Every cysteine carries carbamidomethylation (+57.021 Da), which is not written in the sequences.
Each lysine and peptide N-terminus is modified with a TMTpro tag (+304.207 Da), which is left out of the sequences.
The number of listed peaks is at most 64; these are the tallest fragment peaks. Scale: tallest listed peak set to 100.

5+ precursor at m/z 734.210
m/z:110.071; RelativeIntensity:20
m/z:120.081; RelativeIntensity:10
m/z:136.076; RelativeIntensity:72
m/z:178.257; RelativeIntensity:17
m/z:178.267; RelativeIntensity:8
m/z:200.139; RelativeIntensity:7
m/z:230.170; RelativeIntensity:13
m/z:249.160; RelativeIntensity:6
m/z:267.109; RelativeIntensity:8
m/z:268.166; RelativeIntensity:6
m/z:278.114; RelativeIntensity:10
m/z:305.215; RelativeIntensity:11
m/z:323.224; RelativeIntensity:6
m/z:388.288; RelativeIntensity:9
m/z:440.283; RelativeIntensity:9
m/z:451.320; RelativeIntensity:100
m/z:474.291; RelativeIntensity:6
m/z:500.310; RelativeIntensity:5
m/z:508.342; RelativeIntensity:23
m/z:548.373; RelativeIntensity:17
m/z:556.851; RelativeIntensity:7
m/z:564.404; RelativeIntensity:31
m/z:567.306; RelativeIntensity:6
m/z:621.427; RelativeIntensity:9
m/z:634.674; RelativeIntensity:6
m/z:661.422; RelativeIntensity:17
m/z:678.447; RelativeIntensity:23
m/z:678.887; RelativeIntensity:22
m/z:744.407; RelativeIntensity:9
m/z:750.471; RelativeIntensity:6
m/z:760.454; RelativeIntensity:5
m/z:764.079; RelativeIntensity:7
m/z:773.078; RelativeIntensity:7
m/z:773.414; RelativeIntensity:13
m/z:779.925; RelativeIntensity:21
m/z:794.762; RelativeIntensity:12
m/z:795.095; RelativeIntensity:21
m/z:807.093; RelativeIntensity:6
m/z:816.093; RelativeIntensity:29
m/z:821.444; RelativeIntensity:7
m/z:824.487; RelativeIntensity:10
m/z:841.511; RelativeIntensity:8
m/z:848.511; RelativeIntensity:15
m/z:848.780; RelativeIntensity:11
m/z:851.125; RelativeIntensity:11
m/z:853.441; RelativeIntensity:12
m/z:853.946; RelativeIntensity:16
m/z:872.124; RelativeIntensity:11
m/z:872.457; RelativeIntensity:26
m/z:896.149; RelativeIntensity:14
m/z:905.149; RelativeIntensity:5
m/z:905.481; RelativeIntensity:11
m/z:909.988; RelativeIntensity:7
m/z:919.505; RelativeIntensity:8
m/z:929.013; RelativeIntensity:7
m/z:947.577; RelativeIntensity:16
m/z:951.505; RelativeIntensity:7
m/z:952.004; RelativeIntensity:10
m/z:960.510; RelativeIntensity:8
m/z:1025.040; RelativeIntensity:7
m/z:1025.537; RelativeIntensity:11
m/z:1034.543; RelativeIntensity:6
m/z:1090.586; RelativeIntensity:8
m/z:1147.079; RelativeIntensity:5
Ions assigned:
451.320  y1 +K
564.404  y2 +L
678.447  y3 +N
841.511  y4 +Y
567.306  b2 +FD
500.310  b3++ +K
556.851  b4++ +I
678.887  b6++ +ED
744.407  b7++ +M
779.925  b8++ +A
853.441  b9++ +M[Oxidation]
909.988  b10++ +L
960.510  b11++ +T
1090.586  b13++ +FL
773.078  b14+++ +H
816.093  b15+++ +E
872.124  b17+++ +PA
905.149  b18+++ +V
661.422  y3-NH3
824.487  y4-NH3
951.505  b11-H2O++
952.004  b11-NH3++
1025.040  b12-H2O++
1025.537  b12-NH3++
267.109  int HE
268.166  int PAV
278.114  int YN
110.071  imm(H)
120.081  imm(F)
136.076  imm(Y)
305.215  tag ion
773.414  b14+++ isotope
853.946  b9++ isotope
872.457  b17+++ isotope
905.481  b18+++ isotope
Peptide matches:
* FDKIEDMAM[Oxidation]LTFLHEPAVLYNLK [98%]
Elemental formula: C151[13C]21H271N31[15N]6O45S2; Calculated monoisotopic mass: 3666.0023 Da; Share of listed intensity explained: 67%; Bonds covered: 18 of 22; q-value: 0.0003; Neutral mass: 3666.014 Da

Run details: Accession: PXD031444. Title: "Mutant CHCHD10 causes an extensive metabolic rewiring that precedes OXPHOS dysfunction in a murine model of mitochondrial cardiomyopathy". The origin of the sample is Mus musculus. The sample: material: heart. Protease: trypsin. The fragmentation method was HCD, and the measurements were made on Orbitrap Fusion Lumos.